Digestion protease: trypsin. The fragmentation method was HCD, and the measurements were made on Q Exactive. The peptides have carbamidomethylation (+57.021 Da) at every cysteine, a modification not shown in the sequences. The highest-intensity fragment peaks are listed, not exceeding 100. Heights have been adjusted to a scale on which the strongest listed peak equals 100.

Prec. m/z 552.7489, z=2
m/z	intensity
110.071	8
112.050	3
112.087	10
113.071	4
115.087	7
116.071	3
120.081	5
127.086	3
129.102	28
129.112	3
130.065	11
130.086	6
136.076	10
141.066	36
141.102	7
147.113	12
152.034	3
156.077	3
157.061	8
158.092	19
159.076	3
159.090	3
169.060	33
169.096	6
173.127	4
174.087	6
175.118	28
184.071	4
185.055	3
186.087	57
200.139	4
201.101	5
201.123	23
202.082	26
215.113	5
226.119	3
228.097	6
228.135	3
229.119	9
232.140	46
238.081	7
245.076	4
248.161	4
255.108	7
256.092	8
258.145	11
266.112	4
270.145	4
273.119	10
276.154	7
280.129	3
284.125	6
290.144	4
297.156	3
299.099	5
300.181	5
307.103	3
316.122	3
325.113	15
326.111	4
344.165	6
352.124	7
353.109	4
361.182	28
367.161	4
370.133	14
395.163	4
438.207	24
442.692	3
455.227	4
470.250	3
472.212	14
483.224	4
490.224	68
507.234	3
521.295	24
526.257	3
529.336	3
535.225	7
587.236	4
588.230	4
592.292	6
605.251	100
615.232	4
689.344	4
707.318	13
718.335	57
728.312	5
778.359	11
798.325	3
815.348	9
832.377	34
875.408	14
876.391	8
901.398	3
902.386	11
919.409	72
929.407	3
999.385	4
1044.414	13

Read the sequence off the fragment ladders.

The 2+ precursor ion, m/z 552.7489, has neutral mass 1103.483 Da.

y ions in order from the C-terminus, measured from water plus a proton (19.018):
y1 175.118: +156.100 = R
y2 232.140: +57.022 = G
y3 361.182: +129.042 = E
y4 490.224: +129.042 = E
y5 605.251: +115.027 = D
y6 718.335: +113.084 = L/I
y7 832.377: +114.042 = N
y8 919.409: +87.032 = S
MH+ exceeds the last y ion by 185.08, corresponding to a gap, perhaps A + N, or G + Q

With a proton (1.007) as the starting point, the b ladder from the N-terminus reads:
b2 186.087: +185.080 = a gap, perhaps A + N, or G + Q
b3 273.119: +87.032 = S

So far the sequence reads [185.080]SNLDEEGR, with masses in place of the unread parts. L is written for L/I.

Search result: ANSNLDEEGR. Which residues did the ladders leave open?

AN accounts for the 185.080 gap (calc. 185.080).
Whole peptide: calculated 1103.484 Da, measured 1103.483.

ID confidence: confident
Identified fragments: y5 = 605.251, y8 = 919.409, y4 = 490.224, y6 = 718.335, b2 = 186.087, y2 = 232.140, y7 = 832.377, b2-NH3 = 169.060, y3 = 361.182, y1 = 175.118, int(NS) = 202.082, int(LD-CO) = 201.123, a2 = 158.092, b4-NH3 = 370.133, y4-H2O = 472.212, y8-NH3 = 902.386, imm R-NH3 = 112.087, b3 = 273.119, int(LD) = 229.119, y7-NH3 = 815.348, b3-NH3 = 256.092, b3-H2O = 255.108, int(NS-CO) = 174.087, y2-NH3 = 215.113, y5-NH3 = 588.230, int(DE) = 245.076, b5-NH3 = 483.224, int(NL-CO) = 200.139, y5-H2O = 587.236, int(NS-H2O) = 184.071, y8-H2O = 901.398, int(NL) = 228.135, imm R = 129.112, int(NSN) = 316.122